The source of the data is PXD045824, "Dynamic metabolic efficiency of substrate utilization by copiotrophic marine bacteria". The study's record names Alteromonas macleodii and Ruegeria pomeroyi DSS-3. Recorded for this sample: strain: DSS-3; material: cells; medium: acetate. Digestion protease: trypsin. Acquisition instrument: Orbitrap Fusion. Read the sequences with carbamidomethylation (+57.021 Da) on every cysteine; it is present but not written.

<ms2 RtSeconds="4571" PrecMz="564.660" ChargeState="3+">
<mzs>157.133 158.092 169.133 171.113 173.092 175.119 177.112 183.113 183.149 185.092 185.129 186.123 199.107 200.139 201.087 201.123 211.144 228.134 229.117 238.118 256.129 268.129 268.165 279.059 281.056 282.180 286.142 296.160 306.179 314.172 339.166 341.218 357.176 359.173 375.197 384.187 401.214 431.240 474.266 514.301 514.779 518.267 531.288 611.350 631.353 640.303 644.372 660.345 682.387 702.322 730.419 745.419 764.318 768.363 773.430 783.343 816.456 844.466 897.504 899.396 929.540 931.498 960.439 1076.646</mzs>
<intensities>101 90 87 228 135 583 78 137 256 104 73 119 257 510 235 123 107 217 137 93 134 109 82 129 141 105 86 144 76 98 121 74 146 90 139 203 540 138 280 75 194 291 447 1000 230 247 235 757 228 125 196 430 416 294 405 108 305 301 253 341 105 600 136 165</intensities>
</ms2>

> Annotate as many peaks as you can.
y1-NH3: 158.09
y1: 175.12
a2: 201.12
b2: 229.12
int PIA: 282.18
y5++: 306.18
y3-NH3: 384.19
y3: 401.21
y4: 514.30
y5: 611.35
y6: 682.39
b9: 897.50
y10: 1076.65

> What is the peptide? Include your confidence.
LDTTGKPIAIAPIPER (0.99)
Likely co-fragmented peptide: EALATLGGIER, charge 2, m/z 565.31; its peaks: b2 201.09, b3 314.17, y4 474.27, y5 531.29, y6 644.37, y7 745.42, y8 816.46, y9 929.54